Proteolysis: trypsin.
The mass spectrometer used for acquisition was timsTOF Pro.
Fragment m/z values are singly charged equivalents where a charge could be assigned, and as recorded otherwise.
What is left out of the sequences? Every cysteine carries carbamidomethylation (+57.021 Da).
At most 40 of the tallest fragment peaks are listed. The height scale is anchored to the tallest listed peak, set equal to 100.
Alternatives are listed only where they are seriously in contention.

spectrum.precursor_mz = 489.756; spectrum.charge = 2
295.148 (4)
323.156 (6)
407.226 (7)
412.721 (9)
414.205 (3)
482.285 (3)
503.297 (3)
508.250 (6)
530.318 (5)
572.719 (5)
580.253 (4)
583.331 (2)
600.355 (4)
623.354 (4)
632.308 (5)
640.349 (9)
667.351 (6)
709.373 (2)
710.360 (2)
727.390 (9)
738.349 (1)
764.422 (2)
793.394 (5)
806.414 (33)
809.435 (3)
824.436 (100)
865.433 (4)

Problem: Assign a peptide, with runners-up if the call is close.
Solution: GPPSGTGLHR
Assignment confidence: confident, 99%

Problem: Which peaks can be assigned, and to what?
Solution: y2-NH3 = 295.148 | y8^2 = 412.721 | y4 = 482.285 | y5 = 583.331 | y6 = 640.349 | b8 = 667.351 | y7-H2O = 709.373 | y7-NH3 = 710.360 | y7 = 727.390 | y8-H2O = 806.414 | y8 = 824.436